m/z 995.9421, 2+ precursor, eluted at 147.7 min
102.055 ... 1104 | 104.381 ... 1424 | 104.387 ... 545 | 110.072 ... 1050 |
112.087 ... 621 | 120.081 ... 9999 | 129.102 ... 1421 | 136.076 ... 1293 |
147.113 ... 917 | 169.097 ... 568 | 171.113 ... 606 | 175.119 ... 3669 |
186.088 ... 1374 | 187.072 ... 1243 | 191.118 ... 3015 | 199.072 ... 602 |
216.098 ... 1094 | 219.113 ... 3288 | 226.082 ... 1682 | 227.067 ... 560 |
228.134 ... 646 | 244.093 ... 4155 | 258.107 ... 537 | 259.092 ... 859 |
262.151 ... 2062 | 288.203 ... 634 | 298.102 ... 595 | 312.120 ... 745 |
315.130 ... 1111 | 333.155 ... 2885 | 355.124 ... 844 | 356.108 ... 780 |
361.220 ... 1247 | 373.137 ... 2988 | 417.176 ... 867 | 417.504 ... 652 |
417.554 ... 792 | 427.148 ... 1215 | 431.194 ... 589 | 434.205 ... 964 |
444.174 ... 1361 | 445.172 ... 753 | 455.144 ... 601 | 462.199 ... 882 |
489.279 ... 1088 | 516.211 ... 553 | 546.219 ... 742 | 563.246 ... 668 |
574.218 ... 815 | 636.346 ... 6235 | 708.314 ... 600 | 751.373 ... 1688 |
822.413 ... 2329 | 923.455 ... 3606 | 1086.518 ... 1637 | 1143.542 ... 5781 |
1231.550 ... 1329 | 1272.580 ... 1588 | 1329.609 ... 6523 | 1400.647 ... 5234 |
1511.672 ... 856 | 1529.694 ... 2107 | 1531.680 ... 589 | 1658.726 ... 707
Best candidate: FANEEAGEGYTADFQVSR (prob. 99%)
Elemental formula: C86H123N23O32
Calculated mass: 1989.8704 Da
Share of listed intensity explained: 82%
Bonds covered: 16 of 17
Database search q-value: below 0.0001
From protein: Aspartate carbamoyltransferase (pyrB_1, A0ABR4RD14)
Protein's organism: Bordetella bronchiseptica
Order taken from the database: F1-A2
Marked peaks:
102.055: immonium E
112.087: immonium R-NH3
120.081: immonium F
136.076: immonium Y
175.119: y1
186.088: int. AN
187.072: int. GE
191.118: a2
216.098: int. NE-CO
219.113: b2
226.082: int. NE-H2O
228.134: int. QV
244.093: int. NE
258.107: int. EAG
259.092: int. EE
262.151: y2
315.130: int. ANE
333.155: b3
355.124: int. NEE-H2O
361.220: y3
373.137: int. NEE
434.205: a4
444.174: int. ANEE
445.172: b4-NH3
462.199: b4
489.279: y4
574.218: b5-NH3
636.346: y5
751.373: y6
822.413: y7
923.455: y8
1086.518: y9
1143.542: y10
1272.580: y11
1329.609: y12
1400.647: y13
1511.672: y14-H2O
1529.694: y14
1658.726: y15

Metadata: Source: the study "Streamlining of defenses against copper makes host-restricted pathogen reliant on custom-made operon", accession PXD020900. The material is from Bordetella bronchiseptica. The protease here was trypsin. Run on Q Exactive.